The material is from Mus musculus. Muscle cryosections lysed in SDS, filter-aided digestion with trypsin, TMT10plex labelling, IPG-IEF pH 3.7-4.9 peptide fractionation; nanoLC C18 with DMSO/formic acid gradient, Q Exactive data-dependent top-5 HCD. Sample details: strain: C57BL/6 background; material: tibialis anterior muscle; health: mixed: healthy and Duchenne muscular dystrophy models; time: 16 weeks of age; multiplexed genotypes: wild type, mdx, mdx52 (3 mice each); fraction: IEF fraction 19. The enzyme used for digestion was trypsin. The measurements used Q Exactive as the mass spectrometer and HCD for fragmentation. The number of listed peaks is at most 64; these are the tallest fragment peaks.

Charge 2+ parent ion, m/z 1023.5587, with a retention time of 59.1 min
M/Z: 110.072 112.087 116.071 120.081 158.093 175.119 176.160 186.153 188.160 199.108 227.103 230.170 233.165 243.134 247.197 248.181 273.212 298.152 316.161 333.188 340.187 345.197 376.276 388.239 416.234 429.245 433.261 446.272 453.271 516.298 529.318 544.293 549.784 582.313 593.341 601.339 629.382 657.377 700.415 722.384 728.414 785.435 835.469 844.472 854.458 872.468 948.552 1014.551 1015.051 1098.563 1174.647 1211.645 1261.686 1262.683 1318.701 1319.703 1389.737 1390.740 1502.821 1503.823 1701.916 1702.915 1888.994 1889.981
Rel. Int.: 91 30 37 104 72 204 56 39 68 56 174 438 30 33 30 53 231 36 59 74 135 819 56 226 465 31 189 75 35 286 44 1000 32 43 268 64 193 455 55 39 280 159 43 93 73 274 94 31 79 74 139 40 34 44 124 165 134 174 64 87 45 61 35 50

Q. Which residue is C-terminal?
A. R, that is, arginine.

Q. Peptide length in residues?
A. Its length is 17 residues.

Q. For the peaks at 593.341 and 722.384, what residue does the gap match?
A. Spacing 129.043 -> glutamate (E), residue mass 129.043.

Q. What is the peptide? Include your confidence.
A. [+229.1629]-DAQLAGSPELLEFLGTR [very strong, 99%]

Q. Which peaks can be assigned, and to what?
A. {"immonium R-NH3": 112.087, "immonium F": 120.081, "y1-NH3": 158.093, "y1": 175.119, "internal-PE-CO": 199.108, "internal-PE": 227.103, "intact tag": 230.170, "internal-EL": 243.134, "y3-NH3": 316.161, "y3": 333.188, "internal-PEL": 340.187, "b1": 345.197, "a2": 388.239, "b2": 416.234, "y4-NH3": 429.245, "y4": 446.272, "internal-PELL": 453.271, "a3": 516.298, "b3": 544.293, "internal-PELLE": 582.313, "y5": 593.341, "a4": 629.382, "b4": 657.377, "a5": 700.415, "y6": 722.384, "b5": 728.414, "b6": 785.435, "y7": 835.469, "a7": 844.472, "b7-H2O": 854.458, "b7": 872.468, "y8": 948.552, "p-H2O^2": 1014.551, "p-NH3^2": 1015.051, "b9": 1098.563, "y10": 1174.647, "b10": 1211.645, "y11": 1261.686, "y11 iso1": 1262.683, "y12": 1318.701, "y12 iso1": 1319.703, "y13": 1389.737, "y13 iso1": 1390.740, "y14": 1502.821, "y14 iso1": 1503.823, "y16": 1701.916, "y16 iso1": 1702.915}

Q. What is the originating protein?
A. HCLS1-binding protein 3 (Hs1bp3, Q3TC93), residues 122 to 138.

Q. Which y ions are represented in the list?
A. y1, y3, y4, y5, y6, y7, y8, y10, y11, y12, y13, y14 and y16.

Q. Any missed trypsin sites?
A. Missed sites: 0.

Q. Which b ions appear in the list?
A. b1, b2, b3, b4, b5, b6, b7, b9 and b10.